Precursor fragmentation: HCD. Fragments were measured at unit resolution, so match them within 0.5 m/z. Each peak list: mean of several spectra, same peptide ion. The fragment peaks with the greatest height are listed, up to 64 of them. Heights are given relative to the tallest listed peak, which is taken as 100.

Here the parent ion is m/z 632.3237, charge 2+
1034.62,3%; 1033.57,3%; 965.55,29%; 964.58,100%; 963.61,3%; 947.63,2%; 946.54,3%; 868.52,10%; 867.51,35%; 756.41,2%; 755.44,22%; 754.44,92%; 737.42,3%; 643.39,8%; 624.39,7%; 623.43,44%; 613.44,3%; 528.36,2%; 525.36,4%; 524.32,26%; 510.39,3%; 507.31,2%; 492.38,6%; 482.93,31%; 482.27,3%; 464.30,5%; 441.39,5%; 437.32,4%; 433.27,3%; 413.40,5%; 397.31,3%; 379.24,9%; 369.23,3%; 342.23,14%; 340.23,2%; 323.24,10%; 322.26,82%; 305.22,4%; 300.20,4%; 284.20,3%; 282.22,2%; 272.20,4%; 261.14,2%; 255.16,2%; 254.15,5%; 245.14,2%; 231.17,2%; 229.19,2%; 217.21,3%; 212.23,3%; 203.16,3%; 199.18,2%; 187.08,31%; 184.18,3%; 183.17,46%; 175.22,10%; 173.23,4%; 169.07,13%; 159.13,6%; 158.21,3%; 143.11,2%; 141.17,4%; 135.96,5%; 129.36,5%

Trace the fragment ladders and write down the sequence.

With m/z 632.3237 and charge 2+, the precursor has a neutral mass of 1262.633 Da.

The y ions, taken from the C-terminus, build up from water plus a proton (19.018):
y1 175.22: +156.20 = R
y2 322.26: +147.04 = F
y3 437.32: +115.06 = D
y4 524.32: +87.00 = S
y6 754.44: +230.12 = a gap consistent with D + D, or E + T, or M + V
y7 867.51: +113.07 = L/I
y8 964.58: +97.07 = P
Gap between the last y ion and the whole peptide (MH+): 299.06 = a gap consistent with L/I + W

b series | from N-terminus | start H+ (1.007):
b? 187.08: +186.07 = a gap consistent with W, or A + D, or E + G, or S + V
b? 300.20: +113.12 = L/I
b? 397.31: +97.11 = P
b? 510.39: +113.08 = L/I

From these steps alone: {186.07}LPL{230.12}SDFR. L stands for leucine or isoleucine, which have the same mass.

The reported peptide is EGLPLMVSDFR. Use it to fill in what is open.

186.07 = EG (calculated 186.064)
230.12 = MV (calculated 230.109)
Total: 1262.633 Da calculated, 1262.633 Da from the precursor.

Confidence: 99%
Marked peaks:
y1-NH3	158.21
a2	159.13
b2-H2O	169.07
y1	175.22
b2	187.08
a3	272.20
b3-H2O	282.22
b3	300.20
y2-NH3	305.22
y2	322.26
b4-H2O	379.24
b4	397.31
y3	437.32
y8^2	482.93
b5-H2O	492.38
y4-NH3	507.31
b5	510.39
y4	524.32
y4+i	525.36
a6	613.44
y6-NH3	737.42
y6	754.44
y6+i	755.44
y7	867.51
y7+i	868.52
y8-H2O	946.54
y8	964.58
y8+i	965.55